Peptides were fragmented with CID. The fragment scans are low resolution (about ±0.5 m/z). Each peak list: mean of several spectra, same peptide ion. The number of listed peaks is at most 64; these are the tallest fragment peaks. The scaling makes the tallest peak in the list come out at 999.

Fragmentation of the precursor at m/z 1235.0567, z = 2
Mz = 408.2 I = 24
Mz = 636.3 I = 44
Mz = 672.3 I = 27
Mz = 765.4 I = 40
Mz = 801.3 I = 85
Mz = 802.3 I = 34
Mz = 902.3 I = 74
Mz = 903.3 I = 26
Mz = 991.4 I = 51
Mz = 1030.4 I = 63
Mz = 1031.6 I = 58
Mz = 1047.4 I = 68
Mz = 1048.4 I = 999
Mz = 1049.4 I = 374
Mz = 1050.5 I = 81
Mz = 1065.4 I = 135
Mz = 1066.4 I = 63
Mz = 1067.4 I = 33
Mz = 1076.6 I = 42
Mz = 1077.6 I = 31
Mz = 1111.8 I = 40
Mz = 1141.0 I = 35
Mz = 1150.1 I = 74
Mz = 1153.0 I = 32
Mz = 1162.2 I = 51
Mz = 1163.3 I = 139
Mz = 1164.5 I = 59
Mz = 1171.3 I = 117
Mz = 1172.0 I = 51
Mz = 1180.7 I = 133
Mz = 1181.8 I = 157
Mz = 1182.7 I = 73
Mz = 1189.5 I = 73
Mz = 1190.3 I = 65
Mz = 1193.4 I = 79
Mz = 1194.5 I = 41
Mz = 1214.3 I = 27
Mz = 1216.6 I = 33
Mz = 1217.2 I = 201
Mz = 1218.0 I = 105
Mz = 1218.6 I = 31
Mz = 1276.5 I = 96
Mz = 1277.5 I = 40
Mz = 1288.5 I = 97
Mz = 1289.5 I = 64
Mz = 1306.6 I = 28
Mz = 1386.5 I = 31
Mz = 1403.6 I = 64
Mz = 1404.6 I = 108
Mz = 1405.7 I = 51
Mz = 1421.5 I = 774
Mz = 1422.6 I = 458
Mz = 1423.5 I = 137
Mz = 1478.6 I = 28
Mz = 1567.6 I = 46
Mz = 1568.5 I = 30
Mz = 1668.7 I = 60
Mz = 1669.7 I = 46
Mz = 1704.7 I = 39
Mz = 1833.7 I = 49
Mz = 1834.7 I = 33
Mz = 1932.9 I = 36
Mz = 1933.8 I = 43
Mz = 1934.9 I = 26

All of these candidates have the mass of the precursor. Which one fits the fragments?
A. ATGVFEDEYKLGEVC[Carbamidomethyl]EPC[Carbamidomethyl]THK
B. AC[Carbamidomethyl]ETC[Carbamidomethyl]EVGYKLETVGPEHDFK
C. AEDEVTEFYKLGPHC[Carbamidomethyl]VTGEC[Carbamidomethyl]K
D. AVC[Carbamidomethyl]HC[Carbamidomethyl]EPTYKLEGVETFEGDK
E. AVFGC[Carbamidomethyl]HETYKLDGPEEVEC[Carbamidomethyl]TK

E (AVFGC[Carbamidomethyl]HETYKLDGPEEVEC[Carbamidomethyl]TK).

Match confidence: near certain, 99%
Peak labels: 1048.4 (y9), 1421.5 (b12), 1422.6 (b12 13C), 1049.4 (y9 13C), 1163.3 (y10), 1065.4 (b9), 1404.6 (y12), 1288.5 (b11-H2O), 1276.5 (y11), 801.3 (b7), 1193.4 (b10), 902.3 (b8), 1150.1 (y19(2+)), 1047.4 (b9-H2O), 1403.6 (b12-H2O), 1030.4 (y9-H2O), 1066.4 (b9 13C), 1668.7 (y14), 1164.5 (y10 13C), 1405.7 (y12 13C), 991.4 (y8), 1833.7 (b16), 1669.7 (y14 13C), 1567.6 (y13), 636.3 (y5), 1933.8 (b17 13C), 1076.6 (y18(2+)), 1194.5 (b10 13C), 765.4 (y6), 1277.5 (y11 13C), 1704.7 (b15), 1932.9 (b17), 802.3 (b7 13C), 1834.7 (b16 13C), 1386.5 (y12-H2O), 1568.5 (y13 13C), 1306.6 (b11), 1478.6 (b13), 672.3 (b6), 903.3 (b8 13C), 408.2 (y3)